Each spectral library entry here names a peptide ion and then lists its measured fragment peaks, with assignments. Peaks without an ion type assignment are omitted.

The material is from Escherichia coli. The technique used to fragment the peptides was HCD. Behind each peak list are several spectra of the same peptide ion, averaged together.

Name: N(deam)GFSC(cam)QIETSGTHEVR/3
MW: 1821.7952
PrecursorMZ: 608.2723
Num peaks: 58
101.071 11 Q immonium
102.055 7 E immonium
110.072 7 H immonium
120.081 100 F immonium
133.043 6 C(cam) immonium
145.061 5 a2
158.092 2 y1-NH3
159.077 2 internal GT
173.056 7 b2
175.119 18 y1
177.102 4 internal GF-CO
203.103 2 internal ET-CO
205.097 2 internal GF
207.113 4 internal FS-CO
213.087 3 internal ET-H2O
214.155 6 internal QI-CO
215.139 7 internal IE-CO
220.075 3 internal SC(cam)-CO
225.123 5 internal IE-H2O
231.097 3 internal ET
235.108 4 internal FS
242.150 10 internal QI
243.134 5 internal IE
248.070 11 internal SC(cam)
267.109 2 internal HE
270.649 4 y4²⁺
274.187 13 y2
289.096 13 internal C(cam)Q
292.129 8 a3
302.114 3 b3-H2O
320.124 6 b3
349.684 3 y6²⁺
376.127 11 internal SC(cam)Q
389.146 4 b4-H2O
393.199 6 y7²⁺
402.181 4 internal C(cam)QI
403.231 7 y3
443.721 9 y8²⁺
489.212 4 internal SC(cam)QI
499.240 9 y9-H2O²⁺
508.244 7 y9²⁺
540.290 9 y4
564.787 8 y10²⁺
619.812 7 y11-H2O²⁺
620.306 14 y11-NH3²⁺
628.814 5 y11²⁺
641.338 4 y5
698.357 14 y6
699.824 2 y12-H2O²⁺
708.830 7 y12²⁺
752.346 10 y13²⁺
785.392 18 y7
868.431 3 y8-H2O
886.437 27 y8
997.471 6 y9-H2O
1015.481 30 y9
1128.562 13 y10
1256.620 3 y11
Chance of being right: 0.99

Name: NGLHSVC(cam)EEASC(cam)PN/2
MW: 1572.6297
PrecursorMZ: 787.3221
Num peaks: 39
133.043 7 C(cam) immonium
133.061 8 y1
171.113 2 internal GL
213.087 12 y2-NH3
230.113 100 y2
248.069 1 internal SC(cam)
258.090 1 internal C(cam)P
285.154 1 b3
372.136 2 y3-H2O
373.118 3 y3-NH3
390.142 9 y3
394.217 2 a4
405.185 1 b4-NH3
422.211 6 b4
491.236 3 b5-H2O
504.717 2 b9-H2O²⁺
505.210 2 b9-NH3²⁺
509.247 5 b5
513.719 3 b9²⁺
549.236 2 b10²⁺
580.323 2 a6
590.304 9 b6-H2O
608.312 7 b6
740.354 1 a7
768.341 3 b7
897.383 6 b8
898.398 2 b8 M+1
998.429 1 a9
1026.432 10 b9
1027.421 3 b9 M+1
1069.475 2 a10
1079.452 2 b10-H2O
1080.445 2 b10-NH3
1097.466 10 b10
1166.474 6 b11-H2O
1184.505 5 b11
1316.533 2 a12
1326.517 4 b12-H2O
1344.524 4 b12
Chance of being right: 0.99

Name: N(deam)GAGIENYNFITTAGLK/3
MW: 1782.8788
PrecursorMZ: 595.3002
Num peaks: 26
129.103 29 y1-H2O
130.087 11 y1-NH3
136.076 70 Y immonium
145.061 7 a2
147.113 19 y1
173.056 16 b2
226.083 6 b3-H2O
230.115 19 internal TAG
244.093 11 b3
260.198 8 y2
273.120 5 a4
301.116 14 b4
317.219 16 y3
331.162 8 internal TTAG
386.205 19 a5
388.257 18 y4
414.199 13 b5
489.305 19 y5
543.244 8 b6
590.353 100 y6
640.262 8 b7-NH3
657.284 8 b7
703.437 44 y7
820.349 10 b8
850.508 23 y8
964.550 12 y9
Chance of being right: 0.99

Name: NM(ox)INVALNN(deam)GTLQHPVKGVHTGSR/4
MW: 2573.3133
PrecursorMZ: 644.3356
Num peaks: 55
185.130 11 internal AL
186.125 28 internal KG
198.089 9 b2-CH4SO
214.120 22 internal NV
233.133 4 internal M(ox)I-CO
245.061 13 b2-NH3
261.128 4 internal M(ox)I
262.088 100 b2
279.145 6 y5²⁺
285.158 18 internal NVA
299.173 4 internal ALN
311.174 9 b3-CH4SO
319.175 5 y3
327.205 10 internal INV
358.146 4 b3-NH3
375.172 20 b3
420.224 10 y4
472.189 5 b4-NH3
489.216 16 b4
519.300 25 y10²⁺
524.285 4 b5-CH4SO
525.293 10 y15³⁺
557.283 13 y5
563.638 11 y16³⁺
571.258 7 b5-NH3
578.825 9 y11-H2O²⁺
587.830 19 y11²⁺
595.322 6 b6-CH4SO
601.652 18 y17³⁺
639.348 11 y18³⁺
642.295 9 b6-NH3
651.859 8 y12²⁺
659.322 16 b6
663.026 9 y19³⁺
708.403 17 y13²⁺
713.374 17 y7
758.926 15 y14²⁺
778.430 7 y15-H2O²⁺
787.437 58 y15²⁺
835.946 10 y16-H2O²⁺
836.445 13 y16-NH3²⁺
841.469 15 y8
844.951 66 y16²⁺
892.968 18 y17-H2O²⁺
893.464 28 y17-NH3²⁺
901.974 82 y17²⁺
949.511 8 y18-H2O²⁺
950.008 11 y18-NH3²⁺
958.518 32 y18²⁺
985.030 8 y19-H2O²⁺
985.526 13 y19-NH3²⁺
994.037 38 y19²⁺
1037.592 49 y10
1043.569 6 y20²⁺
1174.653 13 y11
Chance of being right: 0.85
Alternatives: NM(ox)INVALN(deam)NGTLQHPVKGVHTGSR (0.15)

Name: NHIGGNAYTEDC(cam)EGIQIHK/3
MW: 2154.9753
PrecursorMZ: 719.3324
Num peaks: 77
187.071 4 internal EG
203.102 7 internal TE-CO
213.087 3 internal TE-H2O
224.114 6 a2
229.093 5 internal GGN
231.098 11 internal TE
235.083 38 b2-NH3
247.108 6 internal YT-H2O
252.109 83 b2
265.118 5 internal YT
266.161 21 y2-H2O
276.065 5 internal DC(cam)
284.172 48 y2
290.080 5 internal C(cam)E
299.171 6 internal GIQ
300.130 9 internal GGNA
324.149 4 b7-NH3²⁺
332.662 9 b7²⁺
346.124 12 internal TED
347.102 4 internal C(cam)EG
347.182 5 b3-H2O
348.167 5 b3-NH3
348.214 4 y6²⁺
365.193 36 b3
379.208 4 internal QIH
397.256 18 y3
414.195 3 b8²⁺
422.215 5 b4
455.712 7 b9-H2O²⁺
462.129 3 internal DC(cam)EG
464.717 10 b9²⁺
479.236 5 b5
492.750 9 y8²⁺
507.304 8 y4-H2O
508.290 9 y4-NH3
520.234 4 b10-H2O²⁺
525.315 25 y4
550.264 10 y9²⁺
576.256 6 b6-NH3
577.748 4 b11-H2O²⁺
593.279 31 b6
605.780 4 y10-H2O²⁺
614.787 4 y10²⁺
636.322 10 a7
638.399 8 y5
647.290 19 b7-NH3
656.301 5 y11-H2O²⁺
664.316 100 b7
695.420 51 y6
713.336 4 prec-H2O³⁺
746.841 4 y12²⁺
782.360 5 y13²⁺
799.386 10 a8
806.456 8 y7-H2O
810.354 11 b8-NH3
824.463 26 y7
827.379 44 b8
887.398 4 y16-H2O²⁺
896.403 7 y16²⁺
910.416 15 b9-H2O
928.426 12 b9
952.945 5 y17²⁺
953.431 9 y17²⁺ M+1
984.493 30 y8
1040.451 3 b10-NH3
1057.469 8 b10
1081.510 5 y9-H2O
1082.484 6 y9-NH3
1099.520 44 y9
1155.479 4 b11-NH3
1172.495 12 b11
1210.552 11 y10-H2O
1228.563 30 y10
1311.599 6 y11-H2O
1329.611 38 y11
1492.671 8 y12
1518.589 6 b14
Chance of being right: 0.99